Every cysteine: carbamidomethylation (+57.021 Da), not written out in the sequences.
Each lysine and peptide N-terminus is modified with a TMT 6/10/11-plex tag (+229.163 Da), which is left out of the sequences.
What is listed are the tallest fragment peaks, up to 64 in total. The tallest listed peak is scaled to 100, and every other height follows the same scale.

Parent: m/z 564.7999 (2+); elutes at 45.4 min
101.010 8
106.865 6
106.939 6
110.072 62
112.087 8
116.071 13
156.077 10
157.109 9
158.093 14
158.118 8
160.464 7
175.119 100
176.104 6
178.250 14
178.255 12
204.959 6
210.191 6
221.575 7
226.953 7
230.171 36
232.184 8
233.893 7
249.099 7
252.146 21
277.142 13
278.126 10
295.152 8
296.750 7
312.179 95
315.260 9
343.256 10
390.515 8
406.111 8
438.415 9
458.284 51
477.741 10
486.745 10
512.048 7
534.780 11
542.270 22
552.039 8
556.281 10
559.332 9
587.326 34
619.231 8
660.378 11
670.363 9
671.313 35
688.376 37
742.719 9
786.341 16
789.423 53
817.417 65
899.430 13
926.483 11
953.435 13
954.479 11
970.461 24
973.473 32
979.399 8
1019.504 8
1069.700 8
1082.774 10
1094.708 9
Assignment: LDETEHR 99%
Formula: C44[13C]4H78N13[15N]O17 | Error: +7.0 ppm | Matched intensity: 65% | Protein: ABC-type phosphate transport system periplasmic component-like protein (Dhaf_1989, B8FRB3) | Protein positions: 579-585 | Protein's organism: Desulfitobacterium hafniense | Precursor neutral mass: 1127.585 Da | Residues the ladder does not order: none
Peak annotations:
y1 175.12
y2 312.18
y4 542.27
y5 671.31
y6 786.34
b1 343.26
b2 458.28
b3 587.33
b4 688.38
b5 817.42
b6 954.48
b6²⁺ 477.74
y1-H2O 157.11
y1-NH3 158.09
y2-NH3 295.15
b4-H2O 670.36
a1 315.26
a3 559.33
a4 660.38
a5 789.42
a6 926.48
p-NH3²⁺ 556.28
immonium H 110.07
immonium R-NH3 112.09
intact tag 230.17

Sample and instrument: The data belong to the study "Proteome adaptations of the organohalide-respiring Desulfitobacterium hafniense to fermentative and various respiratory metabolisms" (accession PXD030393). Sample origin: Desulfitobacterium hafniense DCB-2. Sample details: strain: DCB-2; material: cells; extract: OFF-Gel peptide fraction; fraction: 02. Proteolysis: trypsin. MS instrument: Orbitrap Fusion Lumos | fragmentation: HCD.